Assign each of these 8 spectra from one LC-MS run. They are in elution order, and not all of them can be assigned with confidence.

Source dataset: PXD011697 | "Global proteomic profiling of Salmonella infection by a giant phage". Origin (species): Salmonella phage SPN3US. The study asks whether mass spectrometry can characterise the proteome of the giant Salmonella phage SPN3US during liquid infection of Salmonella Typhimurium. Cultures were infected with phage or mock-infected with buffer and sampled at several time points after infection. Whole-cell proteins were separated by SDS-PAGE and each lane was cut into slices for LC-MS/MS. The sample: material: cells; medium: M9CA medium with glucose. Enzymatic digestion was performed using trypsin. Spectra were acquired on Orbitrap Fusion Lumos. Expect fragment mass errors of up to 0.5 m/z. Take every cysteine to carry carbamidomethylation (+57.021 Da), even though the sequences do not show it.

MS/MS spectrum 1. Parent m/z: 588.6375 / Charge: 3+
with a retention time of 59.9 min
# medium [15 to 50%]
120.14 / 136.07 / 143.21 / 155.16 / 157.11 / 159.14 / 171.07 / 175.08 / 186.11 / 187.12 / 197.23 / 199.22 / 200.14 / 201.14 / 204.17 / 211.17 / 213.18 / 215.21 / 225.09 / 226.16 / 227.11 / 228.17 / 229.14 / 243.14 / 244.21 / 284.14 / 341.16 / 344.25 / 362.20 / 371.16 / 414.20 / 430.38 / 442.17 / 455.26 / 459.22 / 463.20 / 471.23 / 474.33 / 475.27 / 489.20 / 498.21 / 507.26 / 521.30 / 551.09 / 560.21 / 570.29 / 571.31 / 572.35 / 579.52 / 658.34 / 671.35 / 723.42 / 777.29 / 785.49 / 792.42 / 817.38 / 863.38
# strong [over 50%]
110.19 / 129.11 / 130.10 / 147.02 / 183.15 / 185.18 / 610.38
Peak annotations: 147.02 y1 +K, 204.17 y2 +G, 362.20 y4 +GT, 463.20 y5 +T, 610.38 y6 +F, 723.42 y7 +L, 474.33 y9 2+ +SH, 777.29 y14 2+, 211.17 b2 +(+26)-IA, 817.38 b7, 129.11 y1-H2O, 344.25 y4-H2O, 183.15 a2, 521.30 b9 2+ or b14 3+, 110.19 imm. H, 120.14 imm. F
Shortlist:
  (+26)-IADKTFDSHLFTGTGK | likely

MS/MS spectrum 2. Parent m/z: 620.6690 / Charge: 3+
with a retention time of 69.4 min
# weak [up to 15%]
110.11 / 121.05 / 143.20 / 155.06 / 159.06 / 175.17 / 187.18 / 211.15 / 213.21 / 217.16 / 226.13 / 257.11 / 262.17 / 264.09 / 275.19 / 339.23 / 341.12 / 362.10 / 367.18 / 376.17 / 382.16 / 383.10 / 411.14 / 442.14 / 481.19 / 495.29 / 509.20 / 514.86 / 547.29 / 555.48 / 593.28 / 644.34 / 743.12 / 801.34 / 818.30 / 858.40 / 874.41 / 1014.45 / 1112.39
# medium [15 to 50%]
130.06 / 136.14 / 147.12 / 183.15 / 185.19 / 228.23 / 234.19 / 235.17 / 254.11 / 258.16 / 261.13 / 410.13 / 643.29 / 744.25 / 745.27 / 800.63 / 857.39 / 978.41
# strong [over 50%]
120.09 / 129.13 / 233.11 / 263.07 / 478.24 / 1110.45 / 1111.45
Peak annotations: 147.12 y1 +K, 275.19 y2 +Q, 643.29 y6, 744.25 y7 +T, 1110.45 y11, 743.12 y14 2+ +FVK, 800.63 y15 2+ +D, 874.41 y16 2+ +F, 261.13 b2 +IF, 376.17 b3 +D, 129.13 y1-H2O, 257.11 y2-H2O, 258.16 y2-NH3, 233.11 a2, 857.39 y8 or b16 2+, 120.09 imm. F, 644.34 y6 isotope, 745.27 y7 isotope, 1111.45 y11 isotope
Shortlist:
  IFDFVKPGVITGD(-h2o)DVQK | toss-up
  IFDFVKPGVITGDD(-h2o)VQK | toss-up
  IFDFVKPGVIT(-h2o)GDDVQK | long shot
Localization is not certain.

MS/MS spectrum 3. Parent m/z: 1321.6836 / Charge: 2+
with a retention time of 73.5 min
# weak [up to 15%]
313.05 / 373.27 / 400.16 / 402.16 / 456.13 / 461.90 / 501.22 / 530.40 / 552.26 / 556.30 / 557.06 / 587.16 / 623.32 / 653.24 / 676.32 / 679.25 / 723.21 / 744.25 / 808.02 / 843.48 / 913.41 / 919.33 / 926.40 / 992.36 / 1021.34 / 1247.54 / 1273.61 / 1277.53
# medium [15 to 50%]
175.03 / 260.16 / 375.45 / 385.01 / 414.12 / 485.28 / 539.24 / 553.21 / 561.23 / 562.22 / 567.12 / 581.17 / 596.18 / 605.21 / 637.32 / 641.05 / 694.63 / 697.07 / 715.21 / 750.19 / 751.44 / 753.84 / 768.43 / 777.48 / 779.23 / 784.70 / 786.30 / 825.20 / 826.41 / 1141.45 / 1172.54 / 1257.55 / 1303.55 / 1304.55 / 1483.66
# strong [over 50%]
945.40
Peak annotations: none
Shortlist: unassigned

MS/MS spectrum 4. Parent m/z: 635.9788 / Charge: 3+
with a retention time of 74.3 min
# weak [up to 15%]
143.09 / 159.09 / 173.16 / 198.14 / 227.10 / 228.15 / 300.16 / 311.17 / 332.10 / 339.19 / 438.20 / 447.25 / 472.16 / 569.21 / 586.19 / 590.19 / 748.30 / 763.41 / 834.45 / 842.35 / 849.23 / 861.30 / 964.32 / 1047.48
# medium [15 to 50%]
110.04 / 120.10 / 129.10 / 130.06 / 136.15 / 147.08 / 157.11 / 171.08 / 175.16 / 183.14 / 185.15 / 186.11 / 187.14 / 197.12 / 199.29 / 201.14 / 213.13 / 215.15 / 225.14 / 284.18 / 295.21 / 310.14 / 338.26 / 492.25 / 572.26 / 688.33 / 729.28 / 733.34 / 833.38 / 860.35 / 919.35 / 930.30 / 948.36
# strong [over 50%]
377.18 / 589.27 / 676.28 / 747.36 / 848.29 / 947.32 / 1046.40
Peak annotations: none
Shortlist: unidentified

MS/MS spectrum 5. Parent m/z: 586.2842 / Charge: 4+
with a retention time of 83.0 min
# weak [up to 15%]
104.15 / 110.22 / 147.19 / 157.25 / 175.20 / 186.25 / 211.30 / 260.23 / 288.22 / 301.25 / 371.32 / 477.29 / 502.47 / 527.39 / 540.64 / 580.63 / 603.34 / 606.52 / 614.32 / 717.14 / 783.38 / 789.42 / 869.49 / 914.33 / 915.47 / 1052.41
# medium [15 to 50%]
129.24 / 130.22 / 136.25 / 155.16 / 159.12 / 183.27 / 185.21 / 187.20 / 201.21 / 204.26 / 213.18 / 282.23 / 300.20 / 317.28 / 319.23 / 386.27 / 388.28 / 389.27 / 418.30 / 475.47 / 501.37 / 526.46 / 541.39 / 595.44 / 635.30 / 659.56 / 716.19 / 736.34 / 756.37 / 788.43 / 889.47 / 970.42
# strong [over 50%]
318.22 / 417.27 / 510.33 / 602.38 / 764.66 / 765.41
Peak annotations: 147.19 y1 +K, 204.26 y2 +G, 317.28 y3 +L, 159.12 y3 2+, 783.38 y7, 526.46 y9 2+ +HM, 659.56 y11 2+ +EH, 716.19 y12 2+ +L, 764.66 y13 2+ +P, 510.33 y13 3+, 155.16 b2 +(+26)-AG, 318.22 b3 +Y, 417.27 b4 +V, 187.20 y2-NH3, 765.41 y7-H2O, 389.27 a4, 300.20 b3-H2O or y3-NH3, 104.15 imm. M, 110.22 imm. H, 136.25 imm. Y, 418.30 b4 isotope
Shortlist:
  (+26)-AGYVPDSVPLEHHMFGMMLGK | very likely
Explained intensity: 47%

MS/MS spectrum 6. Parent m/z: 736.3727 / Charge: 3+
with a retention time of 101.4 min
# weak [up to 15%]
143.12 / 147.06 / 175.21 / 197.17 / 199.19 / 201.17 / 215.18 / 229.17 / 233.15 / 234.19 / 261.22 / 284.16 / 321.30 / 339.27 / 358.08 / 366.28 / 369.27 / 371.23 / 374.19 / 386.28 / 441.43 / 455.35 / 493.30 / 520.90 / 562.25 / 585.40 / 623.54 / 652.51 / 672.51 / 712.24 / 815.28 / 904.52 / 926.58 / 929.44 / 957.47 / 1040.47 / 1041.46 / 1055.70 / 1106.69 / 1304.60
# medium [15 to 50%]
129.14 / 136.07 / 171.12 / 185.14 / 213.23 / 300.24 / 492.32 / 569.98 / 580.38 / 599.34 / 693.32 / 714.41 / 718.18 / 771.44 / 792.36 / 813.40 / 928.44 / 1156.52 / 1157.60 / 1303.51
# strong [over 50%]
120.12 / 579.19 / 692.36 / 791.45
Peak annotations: 147.06 y1 +K, 234.19 y2 +S, 321.30 y3 +S, 492.32 y5 +GN, 579.19 y6 +S, 692.36 y7 +L, 791.45 y8 +V, 904.52 y9 +I, 199.19 b2 +(+26)-DG, 300.24 b3 +T, 928.44 b9, 1041.46 b10 +I, 1156.52 b11 +D, 1303.51 b12 +F, 652.51 b12 2+, 129.14 y1-H2O, 562.25 y6-NH3, 569.98 b11-H2O 2+, 171.12 a2, 815.28 b8 or b15 2+, 120.12 imm. F, 493.30 y5 isotope, 580.38 y6 isotope, 693.32 y7 isotope, 792.36 y8 isotope, 929.44 b9 isotope, 1157.60 b11 isotope, 1304.60 b12 isotope
Shortlist:
  (+26)-DGTSFSHGLIDFIVLSGNSSK | likely

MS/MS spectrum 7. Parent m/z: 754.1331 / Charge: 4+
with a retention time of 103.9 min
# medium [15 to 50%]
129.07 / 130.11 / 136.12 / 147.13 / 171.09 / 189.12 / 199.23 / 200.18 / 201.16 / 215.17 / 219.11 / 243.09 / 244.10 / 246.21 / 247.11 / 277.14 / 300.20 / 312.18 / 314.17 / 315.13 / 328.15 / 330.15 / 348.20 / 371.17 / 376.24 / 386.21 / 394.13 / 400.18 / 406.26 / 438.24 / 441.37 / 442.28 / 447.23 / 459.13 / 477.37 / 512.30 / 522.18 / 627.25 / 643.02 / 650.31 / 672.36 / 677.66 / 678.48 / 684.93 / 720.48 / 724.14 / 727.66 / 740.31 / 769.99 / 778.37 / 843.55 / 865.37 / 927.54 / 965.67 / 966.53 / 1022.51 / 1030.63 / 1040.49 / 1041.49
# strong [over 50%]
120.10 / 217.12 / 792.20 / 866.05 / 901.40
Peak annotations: 147.13 y1 +K, 438.24 y3 +YK, 277.14 y4 2+ +D, 650.31 y5 +P, 778.37 y6 +K, 447.23 y7 2+ +D, 1040.49 y8 +F, 684.93 y12 2+, 720.48 y13 2+ +A, 769.99 y14 2+ +V, 843.55 y15 2+ +F, 1030.63 y19 2+, 328.15 b3 +VNN, 441.37 b4 +I, 627.25 b6 +GE, 740.31 b7 +I, 129.07 y1-H2O, 1022.51 y8-H2O, 865.37 b9-NH3, 300.20 a3, 120.10 imm. F, 136.12 imm. Y
Shortlist:
  VNNIGEIAAAGADMFVAGSAIFDKPDYKK as its M+1 isotope | toss-up
  VN(deam)NIGEIAAAGADMFVAGSAIFDKPDYKK | long shot
The extra dalton could be deamidation or an isotope peak.

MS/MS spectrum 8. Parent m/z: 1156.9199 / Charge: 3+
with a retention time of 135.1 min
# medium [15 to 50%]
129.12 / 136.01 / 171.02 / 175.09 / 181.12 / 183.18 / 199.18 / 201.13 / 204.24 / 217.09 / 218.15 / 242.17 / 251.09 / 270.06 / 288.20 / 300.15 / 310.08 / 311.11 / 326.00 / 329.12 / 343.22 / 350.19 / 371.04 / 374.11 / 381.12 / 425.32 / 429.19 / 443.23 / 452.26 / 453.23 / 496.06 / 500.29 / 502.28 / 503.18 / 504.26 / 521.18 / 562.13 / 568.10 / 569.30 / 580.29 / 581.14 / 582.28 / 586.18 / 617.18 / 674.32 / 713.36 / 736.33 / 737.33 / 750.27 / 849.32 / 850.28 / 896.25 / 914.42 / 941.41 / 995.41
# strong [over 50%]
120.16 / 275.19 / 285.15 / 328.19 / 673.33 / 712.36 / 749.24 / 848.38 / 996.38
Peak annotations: 175.09 y1 +R, 288.20 y2 +L, 502.28 y4 +TL, 712.36 y6 +PI, 217.09 b4 2+, 617.18 b6 +AI, 270.06 y2-H2O, 120.16 imm. F, 136.01 imm. Y, 713.36 y6 isotope
Shortlist:
  EMTAAILSQCGNTLYTAGNFNNDIGVPITLLR as its M+1 isotope | likely